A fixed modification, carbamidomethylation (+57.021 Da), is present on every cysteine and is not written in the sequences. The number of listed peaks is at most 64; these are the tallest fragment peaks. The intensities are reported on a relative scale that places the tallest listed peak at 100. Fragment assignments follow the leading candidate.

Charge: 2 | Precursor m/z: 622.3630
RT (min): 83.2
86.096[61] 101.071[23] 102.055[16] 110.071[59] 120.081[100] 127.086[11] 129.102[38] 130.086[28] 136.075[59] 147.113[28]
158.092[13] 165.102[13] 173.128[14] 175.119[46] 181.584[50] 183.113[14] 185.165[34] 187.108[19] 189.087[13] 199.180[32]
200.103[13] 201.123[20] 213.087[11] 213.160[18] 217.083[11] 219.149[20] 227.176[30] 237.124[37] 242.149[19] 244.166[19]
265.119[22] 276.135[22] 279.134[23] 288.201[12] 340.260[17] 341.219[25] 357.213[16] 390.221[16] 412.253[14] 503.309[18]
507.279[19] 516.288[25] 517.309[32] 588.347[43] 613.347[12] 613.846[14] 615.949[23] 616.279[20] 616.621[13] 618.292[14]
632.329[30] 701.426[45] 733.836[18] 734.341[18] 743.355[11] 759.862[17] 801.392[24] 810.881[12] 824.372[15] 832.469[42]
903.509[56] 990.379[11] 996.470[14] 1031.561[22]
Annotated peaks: 86.096 = imm. L/I, 101.071 = imm. Q, 158.092 = y1-NH3, 175.119 = y1, 185.165 = a2, 213.160 = b2, 288.201 = y2, 341.219 = b3, 412.253 = b4, 507.279 = y9-H2O^2+, 516.288 = y9^2+, 517.309 = y4, 588.347 = y5, 613.347 = precursor-H2O^2+, 613.846 = precursor-NH3^2+, 701.426 = y6, 832.469 = y7, 903.509 = y8, 1031.561 = y9
Sequence: VLQAMLATQLR
Confidence in the match: 99%
Runners-up: none in contention
Mods: none
Molecular formula: C54H98N16O15S
Precursor mass error: -0.3 ppm
Intensity explained: 35%
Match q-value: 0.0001
Protein: Glypican-1 (GPC1, P35052)
Residues: 95-105
Protein's organism: Homo sapiens
Stretches of unproven order: V1-L2, T8-Q9

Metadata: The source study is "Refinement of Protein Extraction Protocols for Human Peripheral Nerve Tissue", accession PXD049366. The sample under study is from Homo sapiens. Experimental condition: material: sural nerve tissue, fresh frozen; extract: RIPA buffer then 8 M urea, Bullet Blender; dose: 4700 µg tissue. The enzyme used for digestion was trypsin. Spectra were recorded on Orbitrap Eclipse using HCD fragmentation.